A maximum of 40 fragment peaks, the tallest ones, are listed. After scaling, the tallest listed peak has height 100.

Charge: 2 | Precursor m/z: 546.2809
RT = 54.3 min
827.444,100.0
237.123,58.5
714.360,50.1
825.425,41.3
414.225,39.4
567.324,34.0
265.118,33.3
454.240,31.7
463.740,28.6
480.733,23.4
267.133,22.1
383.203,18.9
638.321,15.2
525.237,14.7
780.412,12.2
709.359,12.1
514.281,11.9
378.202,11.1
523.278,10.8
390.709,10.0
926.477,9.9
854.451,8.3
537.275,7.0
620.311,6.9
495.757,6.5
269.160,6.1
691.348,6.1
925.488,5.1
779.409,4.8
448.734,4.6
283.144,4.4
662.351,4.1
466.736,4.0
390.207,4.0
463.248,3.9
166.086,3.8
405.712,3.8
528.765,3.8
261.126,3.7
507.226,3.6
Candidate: TYLM[+15.9949]LANHL
Probability correct: 0.99
Chemical formula: C49H78N12O14S
Theoretical neutral mass: 1090.5481 Da
Mass error: -0.8 ppm
Matched intensity: 73%
Backbone bonds with an ion: 8 of 8
Taxon: Homo sapiens
Measured neutral mass: 1090.547 Da
Fragment matches:
| m/z | ion |
|---|---|
| 269.160 | y2 |
| 383.203 | y3 |
| 454.240 | y4 |
| 567.324 | y5 |
| 714.360 | y6 |
| 827.444 | y7 |
| 414.225 | y7++ |
| 495.757 | y8++ |
| 265.118 | b2 |
| 378.202 | b3 |
| 525.237 | b4 |
| 638.321 | b5 |
| 709.359 | b6 |
| 480.733 | b8++ |
| 405.712 | y7-NH3++ |
| 507.226 | b4-H2O |
| 620.311 | b5-H2O |
| 691.348 | b6-H2O |
| 237.123 | a2 |
| 514.281 | parent-CH4SO++ |
| 537.275 | parent-H2O++ |
| 261.126 | internal LM[+15.9949] |

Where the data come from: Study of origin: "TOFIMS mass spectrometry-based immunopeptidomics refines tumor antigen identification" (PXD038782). Sample species: Homo sapiens. The sample: extract: HLA ligand immunoaffinity purification; method: Orbitrap Fusion Lumos DDA. The peptides were not produced by a protease digestion step. Peptides were fragmented with CID.